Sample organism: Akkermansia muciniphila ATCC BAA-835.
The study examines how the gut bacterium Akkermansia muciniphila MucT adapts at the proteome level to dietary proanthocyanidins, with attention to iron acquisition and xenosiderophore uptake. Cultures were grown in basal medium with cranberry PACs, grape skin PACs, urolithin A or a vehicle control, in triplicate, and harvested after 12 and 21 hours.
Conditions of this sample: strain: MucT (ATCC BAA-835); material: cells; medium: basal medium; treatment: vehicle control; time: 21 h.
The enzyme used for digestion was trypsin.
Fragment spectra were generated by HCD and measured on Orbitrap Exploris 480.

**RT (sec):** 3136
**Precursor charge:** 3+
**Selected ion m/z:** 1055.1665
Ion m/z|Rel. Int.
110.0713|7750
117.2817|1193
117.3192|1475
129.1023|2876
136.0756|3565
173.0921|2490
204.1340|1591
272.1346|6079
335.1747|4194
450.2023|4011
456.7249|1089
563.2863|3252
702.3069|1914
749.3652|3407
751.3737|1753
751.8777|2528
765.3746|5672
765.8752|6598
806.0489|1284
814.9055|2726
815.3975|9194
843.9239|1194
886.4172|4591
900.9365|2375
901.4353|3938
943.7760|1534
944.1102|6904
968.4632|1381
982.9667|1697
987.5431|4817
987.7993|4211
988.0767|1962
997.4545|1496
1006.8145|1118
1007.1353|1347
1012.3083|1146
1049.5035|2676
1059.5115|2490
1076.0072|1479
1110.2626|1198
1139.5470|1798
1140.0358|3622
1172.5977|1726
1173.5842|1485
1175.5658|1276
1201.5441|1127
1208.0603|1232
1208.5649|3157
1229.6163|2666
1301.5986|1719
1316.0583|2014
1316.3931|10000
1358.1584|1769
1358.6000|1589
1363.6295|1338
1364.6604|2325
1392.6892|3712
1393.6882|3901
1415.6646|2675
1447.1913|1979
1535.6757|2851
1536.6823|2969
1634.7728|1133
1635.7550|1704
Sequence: RDPMAMLPFIGYHVGDYWQHWLDMGK
Conf.: almost certain
Also possible: -
Mods: none
Formula: C147H207N37O36S3
Backbone bonds with an ion: 17 of 25
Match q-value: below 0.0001
Source protein: Phosphoenolpyruvate carboxykinase [GTP] (pckG, B2URF0)
Location: 465-490
Taxon: Akkermansia muciniphila
Interpreted peaks:
815.3975	b7
110.0713	immonium H
765.8752	b13^2+ iso1
272.1346	b2
765.3746	b13^2+
886.4172	y7
335.1747	y3
450.2023	y4
901.4353	b16^2+ iso1
1393.6882	b12 iso1
1392.6892	b12
136.0756	immonium Y
749.3652	y6
563.2863	y5
1208.5649	b20^2+ iso1
1536.6823	y12 iso1
129.1023	y1-H2O
1535.6757	y12
814.9055	b14^2+
1229.6163	b11
1059.5115	b9
900.9365	b16^2+
702.3069	b6
1139.5470	b19^2+
1172.5977	b10
204.1340	y2
997.4545	y8-NH3
1363.6295	y10
1208.0603	b20^2+
456.7249	b8^2+